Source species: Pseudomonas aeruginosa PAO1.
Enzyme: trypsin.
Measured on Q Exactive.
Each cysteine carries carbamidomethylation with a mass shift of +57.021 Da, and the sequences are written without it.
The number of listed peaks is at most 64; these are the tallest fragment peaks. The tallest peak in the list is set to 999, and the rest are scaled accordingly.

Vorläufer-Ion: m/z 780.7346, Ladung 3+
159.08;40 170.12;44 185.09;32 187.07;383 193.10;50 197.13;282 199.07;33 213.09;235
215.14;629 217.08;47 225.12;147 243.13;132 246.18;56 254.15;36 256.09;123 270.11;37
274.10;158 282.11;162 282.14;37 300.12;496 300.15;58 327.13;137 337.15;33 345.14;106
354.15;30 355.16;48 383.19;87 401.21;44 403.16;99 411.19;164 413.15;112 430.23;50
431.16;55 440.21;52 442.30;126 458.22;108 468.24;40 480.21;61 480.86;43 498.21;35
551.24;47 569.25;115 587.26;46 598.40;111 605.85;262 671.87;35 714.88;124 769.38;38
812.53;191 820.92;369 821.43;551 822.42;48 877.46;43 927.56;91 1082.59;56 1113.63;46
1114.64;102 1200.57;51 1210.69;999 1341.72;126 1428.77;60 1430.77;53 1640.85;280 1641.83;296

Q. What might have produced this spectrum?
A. EIGESALPDSMPWDTIRPVVK, probability 99%

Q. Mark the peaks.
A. {"159.08": "int SA", "185.09": "int PD-CO", "187.07": "int GE", "197.13": "int PV", "199.07": "int ES-H2O", "213.09": "int PD", "215.14": "a2", "217.08": "int ES", "225.12": "b2-H2O", "243.13": "b2", "246.18": "y2", "256.09": "int GES-H2O", "274.10": "int GES", "282.11": "int PDS-H2O", "282.14": "b3-H2O", "300.12": "int PDS", "300.15": "b3", "345.14": "int GESA", "411.19": "b4-H2O", "431.16": "int PDSM", "442.30": "y4", "498.21": "b5-H2O", "569.25": "b6-H2O", "587.26": "b6", "598.40": "y5", "605.85": "y10 2+", "714.88": "y12 2+", "812.53": "y7", "820.92": "y14 2+", "821.43": "y14 2+ M+1", "877.46": "y15 2+", "927.56": "y8", "1113.63": "y9", "1210.69": "y10", "1341.72": "y11", "1428.77": "y12", "1640.85": "y14"}

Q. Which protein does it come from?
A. Periplasmic tail-specific protease (prc, Q9HYY3), residues 552 to 572.

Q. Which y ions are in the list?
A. y2, y4, y5, y7, y8, y9, y10, y11, y12, y14 and y15.

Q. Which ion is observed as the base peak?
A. Ion: y10. m/z: 1210.69. Corresponds to the last 10 residues (PWDTIRPVVK), charge 1+.